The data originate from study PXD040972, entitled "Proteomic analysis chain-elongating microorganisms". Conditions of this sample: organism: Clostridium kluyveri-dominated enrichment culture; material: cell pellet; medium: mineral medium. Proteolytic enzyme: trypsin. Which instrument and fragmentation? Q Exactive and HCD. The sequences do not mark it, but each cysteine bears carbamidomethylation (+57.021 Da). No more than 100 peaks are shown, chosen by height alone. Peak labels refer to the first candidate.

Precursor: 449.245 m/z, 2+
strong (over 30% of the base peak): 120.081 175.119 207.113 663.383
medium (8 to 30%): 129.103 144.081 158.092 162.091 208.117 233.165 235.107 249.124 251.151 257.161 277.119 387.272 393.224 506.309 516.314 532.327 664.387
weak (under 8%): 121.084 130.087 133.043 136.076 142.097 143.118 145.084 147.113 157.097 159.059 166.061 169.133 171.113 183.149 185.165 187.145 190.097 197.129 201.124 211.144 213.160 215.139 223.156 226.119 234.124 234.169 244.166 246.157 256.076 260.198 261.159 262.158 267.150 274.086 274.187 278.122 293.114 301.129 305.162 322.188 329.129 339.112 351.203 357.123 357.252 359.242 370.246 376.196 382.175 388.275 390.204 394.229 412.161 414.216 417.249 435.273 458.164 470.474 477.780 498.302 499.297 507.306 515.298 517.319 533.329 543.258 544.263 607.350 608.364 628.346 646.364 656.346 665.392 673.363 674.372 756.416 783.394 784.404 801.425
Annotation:
* 175.119 = y1 +R
* 274.187 = y2 +V
* 387.272 = y3 +L
* 516.314 = y4 +E
* 663.383 = y5 +F
* 235.107 = b2 +SF
* 382.175 = b3 +F
* 158.092 = y1-NH3
* 257.161 = y2-NH3
* 370.246 = y3-NH3
* 498.302 = y4-H2O
* 207.113 = a2
* 185.165 = internal LV-CO
* 213.160 = internal LV
* 249.124 = internal FE-CO
* 277.119 = internal FE
* 390.204 = internal FEL
* 120.081 = imm(F)
* 121.084 = imm(F) M+1
* 208.117 = a2 M+1
* 278.122 = internal FE M+1
* 388.275 = y3 M+1
* 517.319 = y4 M+1
* 664.387 = y5 M+1
* 665.392 = y5 M+2
Peptide call: SFFELVR
P(correct): 95%
Not ruled out: nothing close
Calculated mass: 896.4756 Da | Explained intensity: 61% | Bonds covered: 5 of 6 | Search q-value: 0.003 | Precursor neutral mass: 896.475 Da | Order not fixed by the main ion series: S1-F2